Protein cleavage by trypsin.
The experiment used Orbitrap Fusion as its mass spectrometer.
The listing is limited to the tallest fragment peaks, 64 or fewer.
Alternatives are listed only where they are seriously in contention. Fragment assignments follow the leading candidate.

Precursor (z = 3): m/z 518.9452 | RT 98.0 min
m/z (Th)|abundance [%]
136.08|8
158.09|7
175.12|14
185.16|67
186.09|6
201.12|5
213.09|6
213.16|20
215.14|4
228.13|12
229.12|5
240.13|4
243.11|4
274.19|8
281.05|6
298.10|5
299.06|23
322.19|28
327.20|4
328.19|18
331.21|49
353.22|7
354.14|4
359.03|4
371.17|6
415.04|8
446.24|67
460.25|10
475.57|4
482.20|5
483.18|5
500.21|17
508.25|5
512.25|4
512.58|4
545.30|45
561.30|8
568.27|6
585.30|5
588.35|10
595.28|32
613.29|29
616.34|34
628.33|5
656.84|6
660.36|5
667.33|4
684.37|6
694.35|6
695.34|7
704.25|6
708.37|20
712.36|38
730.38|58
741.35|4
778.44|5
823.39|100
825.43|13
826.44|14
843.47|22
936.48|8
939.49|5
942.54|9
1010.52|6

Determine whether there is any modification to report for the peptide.
No, nothing to report.

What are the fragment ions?
175.12 y1, 274.19 y2, 331.21 y3, 446.24 y4, 545.30 y5, 616.34 y6, 730.38 y7, 843.47 y8, 942.54 y9, 186.09 b3, 243.11 b4, 371.17 b5, 500.21 b6, 613.29 b7, 712.36 b8, 939.49 b10, 1010.52 b11, 826.44 y8-NH3, 354.14 b5-NH3, 482.20 b6-H2O, 483.18 b6-NH3, 595.28 b7-H2O, 694.35 b8-H2O, 695.34 b8-NH3, 158.09 a3, 585.30 a7, 684.37 a8, 185.16 internal IV-CO, 213.16 internal IV, 228.13 internal LN, 327.20 internal VLN

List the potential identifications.
AGGGQEIVLNAVDGVR
Chance of being right: 0.99
Close rivals: -

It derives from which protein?
FAD-dependent oxidoreductase (WMQ36_23550, A0ABV1DC47, Enterocloster hominis), residues 327 to 342.

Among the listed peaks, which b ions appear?
b3, b4, b5, b6, b7, b8, b10 and b11.

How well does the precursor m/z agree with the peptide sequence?
Taking 518.9460 as the calculated m/z, the error equals -1.5 ppm.